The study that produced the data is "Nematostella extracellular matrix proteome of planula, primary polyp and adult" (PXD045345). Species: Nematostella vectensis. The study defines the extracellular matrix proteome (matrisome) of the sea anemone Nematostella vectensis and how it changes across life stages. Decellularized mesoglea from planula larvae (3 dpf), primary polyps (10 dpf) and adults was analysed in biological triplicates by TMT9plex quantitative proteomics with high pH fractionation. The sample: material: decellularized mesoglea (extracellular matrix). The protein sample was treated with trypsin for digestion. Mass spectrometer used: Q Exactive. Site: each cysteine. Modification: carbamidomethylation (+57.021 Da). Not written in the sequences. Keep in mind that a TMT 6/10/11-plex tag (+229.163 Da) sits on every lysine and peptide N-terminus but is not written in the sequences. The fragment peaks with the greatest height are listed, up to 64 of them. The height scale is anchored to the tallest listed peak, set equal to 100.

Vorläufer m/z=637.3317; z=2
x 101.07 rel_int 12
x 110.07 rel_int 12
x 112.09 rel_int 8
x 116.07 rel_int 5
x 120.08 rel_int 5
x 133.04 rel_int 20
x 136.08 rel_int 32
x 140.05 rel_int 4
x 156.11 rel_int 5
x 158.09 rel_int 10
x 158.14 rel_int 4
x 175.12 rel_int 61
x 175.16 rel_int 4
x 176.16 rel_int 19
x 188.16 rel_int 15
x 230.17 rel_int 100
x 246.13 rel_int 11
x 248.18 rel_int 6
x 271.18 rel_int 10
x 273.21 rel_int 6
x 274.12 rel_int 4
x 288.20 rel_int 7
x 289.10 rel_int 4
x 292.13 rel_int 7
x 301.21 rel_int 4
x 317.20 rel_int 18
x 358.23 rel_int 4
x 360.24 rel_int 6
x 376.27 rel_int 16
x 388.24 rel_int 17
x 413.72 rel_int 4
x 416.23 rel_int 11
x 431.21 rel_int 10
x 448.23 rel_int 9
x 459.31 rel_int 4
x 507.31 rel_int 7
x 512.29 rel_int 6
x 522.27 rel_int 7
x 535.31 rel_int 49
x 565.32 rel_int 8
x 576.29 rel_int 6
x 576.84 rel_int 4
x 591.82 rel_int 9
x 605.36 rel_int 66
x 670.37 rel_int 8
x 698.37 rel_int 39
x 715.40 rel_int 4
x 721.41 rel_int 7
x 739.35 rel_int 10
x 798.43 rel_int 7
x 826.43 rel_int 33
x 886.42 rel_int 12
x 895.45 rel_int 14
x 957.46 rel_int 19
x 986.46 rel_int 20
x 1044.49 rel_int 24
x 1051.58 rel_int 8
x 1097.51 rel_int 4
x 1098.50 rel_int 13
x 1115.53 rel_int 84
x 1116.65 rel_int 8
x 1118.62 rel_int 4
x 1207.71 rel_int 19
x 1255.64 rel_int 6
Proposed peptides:
  SAFYQCIR [high]
Mods: only the fixed ones; Mass error: +0.1 ppm; Bond coverage: 7 of 7; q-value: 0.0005; Protein's organism: Nematostella vectensis; Observed mass: 1272.649 Da
Peak identities:
175.12 y1 +R
288.20 y2 +I
448.23 y3 +C
576.29 y4 +Q
739.35 y5 +Y
886.42 y6 +F
957.46 y7 +A
317.20 b1 +S
388.24 b2 +A
535.31 b3 +F
698.37 b4 +Y
826.43 b5 +Q
986.46 b6 +C
158.09 y1-NH3
271.18 y2-NH3
431.21 y3-NH3
360.24 a2
507.31 a3
670.37 a4
798.43 a5
101.07 imm. Q
112.09 imm. R-NH3
120.08 imm. F
133.04 imm. C(cam)
136.08 imm. Y
230.17 whole tag